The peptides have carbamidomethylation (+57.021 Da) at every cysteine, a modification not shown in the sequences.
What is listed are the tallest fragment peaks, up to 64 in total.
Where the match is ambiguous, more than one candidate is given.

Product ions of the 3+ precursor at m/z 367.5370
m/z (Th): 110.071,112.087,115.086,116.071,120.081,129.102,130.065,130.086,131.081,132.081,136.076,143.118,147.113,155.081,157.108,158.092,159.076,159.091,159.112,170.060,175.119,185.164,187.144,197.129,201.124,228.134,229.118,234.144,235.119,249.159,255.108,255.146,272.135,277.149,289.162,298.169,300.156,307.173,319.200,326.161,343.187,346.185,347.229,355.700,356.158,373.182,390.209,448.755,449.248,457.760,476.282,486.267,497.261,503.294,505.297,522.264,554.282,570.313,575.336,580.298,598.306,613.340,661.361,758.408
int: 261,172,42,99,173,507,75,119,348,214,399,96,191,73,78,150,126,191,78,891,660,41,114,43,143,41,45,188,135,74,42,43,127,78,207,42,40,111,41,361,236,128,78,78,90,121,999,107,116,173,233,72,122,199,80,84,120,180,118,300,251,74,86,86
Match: WRPGTITNR - 99%
Modified residues: none; Molecular formula: C48H77N17O13; Theoretical neutral mass: 1099.5887 Da; Precursor error: +0.4 ppm; Explained intensity: 50%; Cleavages seen: 8 of 8; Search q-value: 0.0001; Species: Neurospora crassa; Observed mass: 1099.589 Da; Residues whose order the peaks leave open: none
Marked peaks:
390.21 y3
175.12 y1
326.16 b2-NH3
131.08 int GT-CO
580.30 b5-H2O
598.31 b5
343.19 b2
289.16 y2
503.29 y4
159.09 imm. W
570.31 a5
457.76 y8++
112.09 imm. R-NH3
158.09 y1-NH3
272.14 y2-NH3
159.08 int GT
497.26 b4
373.18 y3-NH3
449.25 y8-NH3++
448.76 y8-H2O++
758.41 y7
661.36 y6
157.11 y1-H2O
155.08 int PG
486.27 y4-NH3

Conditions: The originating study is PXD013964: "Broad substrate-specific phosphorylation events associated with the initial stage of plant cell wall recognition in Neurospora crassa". The sample comes from Neurospora crassa. Conditions of this sample: strain: FGSC 2489; genotype: wild type; medium: Vogel's salts, pre-grown on 2% sucrose; treatment: glucomannodextrins; dose: 2 mM; time: 2 minute. Digestion of the proteins employed trypsin. Which instrument? Q Exactive.